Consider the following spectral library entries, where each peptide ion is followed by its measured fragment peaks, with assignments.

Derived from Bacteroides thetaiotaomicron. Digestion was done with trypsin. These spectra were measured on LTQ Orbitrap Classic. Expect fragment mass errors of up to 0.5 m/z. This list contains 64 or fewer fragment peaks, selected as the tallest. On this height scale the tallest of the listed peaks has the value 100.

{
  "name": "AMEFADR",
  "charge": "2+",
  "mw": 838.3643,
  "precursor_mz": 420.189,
  "peaks": [[127.14,8],[167.94,3],[170.07,3],[175.19,20,"y1 or a2"],[185.14,3,"b2-H2O"],[186.11,3],[203.03,28,"b2"],[204.21,4],[213.21,5],[214.27,2],[219.17,3],[220.30,3],[231.15,7],[232.15,4],[246.23,3],[248.23,3],[249.23,6],[250.27,3],[270.13,6],[271.15,5],[276.90,3],[286.03,6],[288.15,9],[289.05,4],[290.14,7,"y2"],[291.15,4],[306.33,5],[307.26,9],[310.23,4],[319.13,3],[331.99,12,"b3"],[333.23,3],[335.26,3],[343.91,3],[348.34,3],[359.38,2],[360.29,3],[361.31,14,"y3"],[363.32,3],[376.57,5],[384.62,7],[389.64,5],[391.12,4],[392.38,6],[393.46,2],[397.85,3],[401.39,11],[402.32,22],[403.32,6],[410.69,21],[411.42,29,"p-H2O²⁺"],[478.24,4],[479.24,7,"b4"],[508.45,31,"y4"],[509.46,4,"y4 13C"],[532.44,4],[550.33,4,"b5"],[589.09,2],[607.55,20],[608.41,20],[609.48,10],[619.42,10,"y5-H2O"],[637.39,100,"y5"],[638.41,14,"y5 13C"]]
}
Reliability: firm, 99%

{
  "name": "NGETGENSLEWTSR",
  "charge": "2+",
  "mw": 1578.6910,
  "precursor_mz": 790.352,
  "peaks": [[262.32,5,"y2"],[301.27,10,"b3"],[363.25,24,"y3"],[402.20,7,"b4"],[531.49,5],[532.32,4],[549.37,67,"y4"],[553.36,8],[570.34,8,"b6-H2O"],[571.32,5],[588.30,5,"b6"],[617.42,5],[640.35,9,"y11²⁺"],[642.32,7],[643.38,6],[658.41,5],[660.44,4,"y5-H2O"],[667.42,6],[678.39,47,"y5"],[684.28,7,"b7-H2O"],[685.32,4],[695.92,4],[702.37,5,"b7"],[705.07,5,"y12²⁺"],[724.58,5],[733.48,8,"y13²⁺"],[735.43,9],[736.41,8],[745.49,5],[753.33,5],[754.36,8],[755.34,6],[759.61,5],[762.79,5],[763.77,12],[764.58,5],[771.40,62,"b8-H2O"],[772.64,100],[773.50,13],[780.52,5],[781.56,40,"p-H2O²⁺"],[867.40,6],[868.39,4],[878.53,19,"y7"],[884.40,6,"b9-H2O"],[885.36,7,"b9-NH3"],[902.55,6,"b9"],[992.58,31,"y8"],[996.43,7],[997.41,7],[1013.48,12,"b10-H2O"],[1014.43,13,"b10-NH3"],[1031.41,21,"b10"],[1121.62,9,"y9"],[1178.63,36,"y10"],[1182.52,5],[1199.57,7,"b11-H2O"],[1200.48,8,"b11-NH3"],[1217.49,13,"b11"],[1279.64,51,"y11"],[1280.78,4,"y11 13C"],[1300.51,5],[1301.53,4],[1318.56,6,"b12"]]
}
Reliability: firm, 99%